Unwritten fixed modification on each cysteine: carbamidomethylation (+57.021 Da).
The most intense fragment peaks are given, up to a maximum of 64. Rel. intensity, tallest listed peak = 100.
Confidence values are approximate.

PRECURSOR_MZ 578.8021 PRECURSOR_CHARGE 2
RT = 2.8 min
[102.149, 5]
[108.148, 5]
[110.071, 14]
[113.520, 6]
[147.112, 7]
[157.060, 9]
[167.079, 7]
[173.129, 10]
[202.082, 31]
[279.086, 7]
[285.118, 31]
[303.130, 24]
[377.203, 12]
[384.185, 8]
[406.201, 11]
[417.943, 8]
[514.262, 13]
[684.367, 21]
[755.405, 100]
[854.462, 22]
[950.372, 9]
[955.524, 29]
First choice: SNTVAGIHTEK
How sure: 0.99
Molecular formula: C48H81N15O18 | Calculated monoisotopic mass: 1155.5884 Da | Mass error: +1.1 ppm | Share of listed intensity explained: 75% | Cleavages seen: 7 of 10 | Precursor neutral mass: 1155.590 Da | Order not shown by the fragments: S1-N2, G6-I7, T9-E10
Peak identities:
* 110.07 = immonium H
* 147.11 = y1
* 202.08 = b2
* 285.12 = b3-H2O
* 303.13 = b3
* 377.20 = y3
* 384.19 = b4-H2O
* 514.26 = y4
* 684.37 = y6
* 755.41 = y7
* 955.52 = y9

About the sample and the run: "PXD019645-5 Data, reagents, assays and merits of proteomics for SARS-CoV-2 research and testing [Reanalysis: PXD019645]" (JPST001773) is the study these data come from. Enzyme: trypsin. Acquired on Orbitrap Fusion Lumos.